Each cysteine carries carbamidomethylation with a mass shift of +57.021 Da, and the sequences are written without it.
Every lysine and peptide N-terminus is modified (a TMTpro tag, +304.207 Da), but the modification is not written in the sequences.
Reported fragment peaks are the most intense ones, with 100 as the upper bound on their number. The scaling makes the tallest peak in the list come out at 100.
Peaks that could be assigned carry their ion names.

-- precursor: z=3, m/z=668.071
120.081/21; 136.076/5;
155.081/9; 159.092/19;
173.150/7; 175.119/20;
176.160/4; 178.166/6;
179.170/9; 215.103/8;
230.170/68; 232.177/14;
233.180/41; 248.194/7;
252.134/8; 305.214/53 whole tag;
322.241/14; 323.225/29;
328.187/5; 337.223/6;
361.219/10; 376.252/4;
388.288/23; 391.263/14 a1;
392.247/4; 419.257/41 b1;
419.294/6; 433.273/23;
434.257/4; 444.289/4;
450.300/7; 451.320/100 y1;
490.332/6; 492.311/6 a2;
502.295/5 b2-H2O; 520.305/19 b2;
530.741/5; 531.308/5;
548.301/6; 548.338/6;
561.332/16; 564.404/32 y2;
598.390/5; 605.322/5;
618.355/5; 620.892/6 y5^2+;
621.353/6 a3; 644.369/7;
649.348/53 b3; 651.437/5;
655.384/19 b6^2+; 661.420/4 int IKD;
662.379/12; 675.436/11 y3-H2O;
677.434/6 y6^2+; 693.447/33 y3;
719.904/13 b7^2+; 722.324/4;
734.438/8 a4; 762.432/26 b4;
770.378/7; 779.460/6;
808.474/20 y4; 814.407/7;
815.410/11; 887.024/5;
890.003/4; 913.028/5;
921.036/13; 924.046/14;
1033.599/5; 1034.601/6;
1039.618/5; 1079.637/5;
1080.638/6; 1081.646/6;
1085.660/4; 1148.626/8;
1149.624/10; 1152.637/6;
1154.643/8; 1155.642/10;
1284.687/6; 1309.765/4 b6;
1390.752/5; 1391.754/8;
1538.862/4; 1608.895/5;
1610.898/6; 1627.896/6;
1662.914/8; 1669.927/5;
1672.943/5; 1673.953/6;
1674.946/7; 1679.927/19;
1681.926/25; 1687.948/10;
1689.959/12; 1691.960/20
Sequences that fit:
  NTEIKDELK - 99%
PTMs: only the fixed ones | Monoisotopic mass: 2001.1928 Da | Bonds covered: 8 of 8 | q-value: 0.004 | Observed mass: 2001.191 Da

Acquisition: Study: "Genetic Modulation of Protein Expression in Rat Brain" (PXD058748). Sampled organism(s): Rattus norvegicus. Enzymatic digestion was performed using trypsin. Fragment spectra were generated by HCD and measured on Orbitrap Fusion.